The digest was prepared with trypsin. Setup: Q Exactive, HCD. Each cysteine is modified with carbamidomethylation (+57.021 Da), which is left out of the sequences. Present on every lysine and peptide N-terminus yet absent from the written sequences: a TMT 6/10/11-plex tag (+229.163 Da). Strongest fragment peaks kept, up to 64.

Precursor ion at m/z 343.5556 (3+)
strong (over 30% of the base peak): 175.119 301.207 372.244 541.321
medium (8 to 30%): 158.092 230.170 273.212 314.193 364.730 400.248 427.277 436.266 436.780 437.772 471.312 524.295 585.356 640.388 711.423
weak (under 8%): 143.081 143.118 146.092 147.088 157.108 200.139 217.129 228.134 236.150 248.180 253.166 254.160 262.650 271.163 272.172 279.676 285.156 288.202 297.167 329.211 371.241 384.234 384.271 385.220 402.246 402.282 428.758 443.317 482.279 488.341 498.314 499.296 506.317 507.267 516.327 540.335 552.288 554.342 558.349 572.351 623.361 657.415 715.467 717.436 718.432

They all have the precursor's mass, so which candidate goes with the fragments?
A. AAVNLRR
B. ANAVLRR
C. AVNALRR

A, that is, AAVNLRR.

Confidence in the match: firm, 99%
Identified fragments: y1-H2O = 157.108 | y1-NH3 = 158.092 | y1 = 175.119 | NL-CO internal = 200.139 | NL internal = 228.134 | tag ion = 230.170 | y4-NH3++ = 271.163 | a1 = 273.212 | y4++ = 279.676 | AVN internal = 285.156 | b1 = 301.207 | y2-NH3 = 314.193 | y5++ = 329.211 | y6++ = 364.730 | b2 = 372.244 | NLR internal = 384.234 | y3-NH3 = 427.277 | a3 = 443.317 | b3 = 471.312 | y4-H2O = 540.335 | y4-NH3 = 541.321 | y4 = 558.349 | b4 = 585.356 | y5-NH3 = 640.388 | y5 = 657.415 | y6-NH3 = 711.423